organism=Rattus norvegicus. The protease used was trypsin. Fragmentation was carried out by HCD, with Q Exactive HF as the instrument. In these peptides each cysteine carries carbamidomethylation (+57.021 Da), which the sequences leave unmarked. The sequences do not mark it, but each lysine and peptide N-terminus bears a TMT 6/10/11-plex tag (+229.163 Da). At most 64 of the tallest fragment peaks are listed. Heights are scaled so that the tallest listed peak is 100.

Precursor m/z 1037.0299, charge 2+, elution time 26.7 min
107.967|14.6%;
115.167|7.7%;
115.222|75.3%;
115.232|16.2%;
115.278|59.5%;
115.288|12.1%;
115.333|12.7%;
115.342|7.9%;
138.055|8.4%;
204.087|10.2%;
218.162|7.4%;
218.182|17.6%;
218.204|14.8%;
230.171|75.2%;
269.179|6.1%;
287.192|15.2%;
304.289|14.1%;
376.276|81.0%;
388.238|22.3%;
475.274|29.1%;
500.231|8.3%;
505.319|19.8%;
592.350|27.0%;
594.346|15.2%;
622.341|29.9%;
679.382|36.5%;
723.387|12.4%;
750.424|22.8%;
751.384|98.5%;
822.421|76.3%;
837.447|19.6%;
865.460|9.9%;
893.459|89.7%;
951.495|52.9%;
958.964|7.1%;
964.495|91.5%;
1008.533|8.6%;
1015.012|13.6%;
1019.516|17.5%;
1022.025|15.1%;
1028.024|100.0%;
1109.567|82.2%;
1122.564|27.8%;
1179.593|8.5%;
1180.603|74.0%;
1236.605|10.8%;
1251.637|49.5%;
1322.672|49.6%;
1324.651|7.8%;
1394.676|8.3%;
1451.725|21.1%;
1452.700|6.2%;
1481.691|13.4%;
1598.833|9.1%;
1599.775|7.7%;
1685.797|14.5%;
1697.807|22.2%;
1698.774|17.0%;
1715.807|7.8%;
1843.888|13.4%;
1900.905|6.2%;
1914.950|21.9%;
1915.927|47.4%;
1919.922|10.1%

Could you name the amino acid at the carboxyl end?
The residue is lysine (K).

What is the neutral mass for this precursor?
2072.045 Da = 2 × (m/z − 1.00728).

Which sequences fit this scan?
GTSFEAAAASGGSASSEK (0.99)

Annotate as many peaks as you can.
ion	m/z
tag ion	230.171
b1	287.192
y1	376.276
b2	388.238
b3	475.274
y2	505.319
y3	592.350
a4	594.346
b4	622.341
y4	679.382
a5	723.387
y5	750.424
b5	751.384
b6	822.421
y6	837.447
a7	865.460
b7	893.459
y8	951.495
b8	964.495
prec-H2O++	1028.024
y10	1109.567
b10	1122.564
b11	1179.593
y11	1180.603
b12	1236.605
y12	1251.637
y13	1322.672
b14	1394.676
y14	1451.725

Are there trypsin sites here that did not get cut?
No.